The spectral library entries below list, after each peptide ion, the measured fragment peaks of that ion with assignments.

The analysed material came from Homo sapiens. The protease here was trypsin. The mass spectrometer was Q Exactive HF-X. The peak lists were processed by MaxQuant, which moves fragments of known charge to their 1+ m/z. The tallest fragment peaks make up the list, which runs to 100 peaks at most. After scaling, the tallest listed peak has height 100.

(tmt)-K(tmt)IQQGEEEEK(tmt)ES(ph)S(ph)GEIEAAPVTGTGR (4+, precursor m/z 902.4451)
102.055 3 immonium E
110.071 3
155.126 2
156.124 2
158.093 3 y1-NH3
159.092 6
169.134 7
173.150 4
175.119 10 y1
176.160 2
197.129 5
213.124 2
230.171 24 whole tag
232.141 2 y2
243.135 2
298.177 2 int. PVT
376.277 2
390.210 6 y4
474.232 2 y5-NH3
491.259 11 y5
559.435 6 a1
587.430 11 b1
590.327 4 y6
669.369 2 y7-H2O
672.519 7 a2
687.380 48 y7
700.514 9 b2
758.418 12 y8
800.578 5 a3
803.447 2
828.573 16 b3
829.455 13 y9
868.449 2
928.637 6 a4
956.632 11 b4
958.499 10 y10
1013.653 5 b5
1071.583 8 y11
1114.702 4 a6
1142.697 11 b6
1243.745 2
1257.646 5 y13
1272.743 4
1339.698 2
1395.690 3
1400.783 8 b8
1529.827 7 b9
1859.092 3 a10
1861.006 2
1881.987 3
1887.085 10 b10
1906.101 6
1988.133 4 a11
2016.128 16 b11
2085.150 12 b12-H3PO4
2103.164 4
2136.157 2
2154.171 18
2172.183 4
2186.207 6
2205.212 3
2211.193 4
2284.174 3
2312.241 11
2322.223 4
2330.251 3
2340.236 30
2358.248 8
2425.325 7
2435.307 2
2438.211 5 b15-H3PO4
2453.322 11
2455.181 2
2471.332 2
2551.297 2 b16-H3PO4
2554.369 3
2564.354 4
2582.363 21
2600.371 5
2635.385 4
2653.399 16
2671.411 3
2680.337 3 b17-H3PO4
2724.437 11
2742.448 2
2751.375 2 b18-H3PO4
3181.651 2
3236.670 9
3254.687 27
3273.702 5
3366.783 4
3374.786 2
3380.803 3
3392.797 24
3410.812 100
3428.821 29
3445.827 4
3490.774 4
3508.787 14
3526.801 3
Chance of being right: 99%